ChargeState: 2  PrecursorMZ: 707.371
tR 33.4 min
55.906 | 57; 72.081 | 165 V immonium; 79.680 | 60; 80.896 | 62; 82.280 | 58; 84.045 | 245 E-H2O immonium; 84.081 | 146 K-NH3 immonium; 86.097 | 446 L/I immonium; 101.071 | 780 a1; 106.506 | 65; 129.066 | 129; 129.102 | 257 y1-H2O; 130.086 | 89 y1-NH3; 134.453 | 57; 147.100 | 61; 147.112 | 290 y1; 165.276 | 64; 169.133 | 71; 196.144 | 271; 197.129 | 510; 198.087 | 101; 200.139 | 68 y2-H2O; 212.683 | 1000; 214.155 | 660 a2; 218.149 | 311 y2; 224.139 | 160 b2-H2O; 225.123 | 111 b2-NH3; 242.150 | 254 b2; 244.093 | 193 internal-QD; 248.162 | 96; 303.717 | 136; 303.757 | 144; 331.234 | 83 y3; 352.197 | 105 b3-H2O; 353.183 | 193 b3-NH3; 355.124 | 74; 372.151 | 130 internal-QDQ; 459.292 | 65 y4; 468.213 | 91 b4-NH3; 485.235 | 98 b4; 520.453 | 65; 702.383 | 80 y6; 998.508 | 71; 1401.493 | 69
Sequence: QIQDQVNEQIAK
Estimated probability: 99%
Molecular formula: C59H100N18O22; Theoretical neutral mass: 1412.7260 Da; Share of listed intensity explained: 61%; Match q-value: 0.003; Measured neutral mass: 1412.727 Da

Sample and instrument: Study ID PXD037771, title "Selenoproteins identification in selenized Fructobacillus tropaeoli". The sample material stems from Fructobacillus tropaeoli. The sample: strain: CRL 2034; material: cell-free extract; medium: MRSf; time: 24 h growth; extract: size-exclusion chromatography selenium peak fraction, trypsin digest. The digest was prepared with trypsin. Acquired on Q Exactive HF with HCD.